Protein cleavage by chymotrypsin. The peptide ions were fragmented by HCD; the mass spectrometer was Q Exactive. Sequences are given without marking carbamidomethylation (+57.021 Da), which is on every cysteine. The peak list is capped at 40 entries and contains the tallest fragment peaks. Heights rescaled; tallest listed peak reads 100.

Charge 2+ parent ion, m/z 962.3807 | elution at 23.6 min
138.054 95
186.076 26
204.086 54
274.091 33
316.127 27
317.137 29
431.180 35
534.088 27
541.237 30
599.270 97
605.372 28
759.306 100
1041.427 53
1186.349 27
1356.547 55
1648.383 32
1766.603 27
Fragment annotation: {"b2": 317.137, "b3": 431.180, "b5": 599.270, "b6": 759.306, "b9": 1041.427, "b11": 1356.547, "y2-H2O": 316.127, "int. PQWE": 541.237}
Proposed sequence: CRNPACGPQWEM(ox)SEW (90%)
Backbone bonds with an ion: 6 of 14
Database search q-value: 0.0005
Source protein: ADAMTS-like protein 2 (Adamtsl2, Q7TSK7)
Neutral mass: 1922.747 Da
Peptide ends: one end was not made by the enzyme
Order not fixed by the main ion series: C1-R2, P4-A5, G7-Q9, W10-E11, M12-W15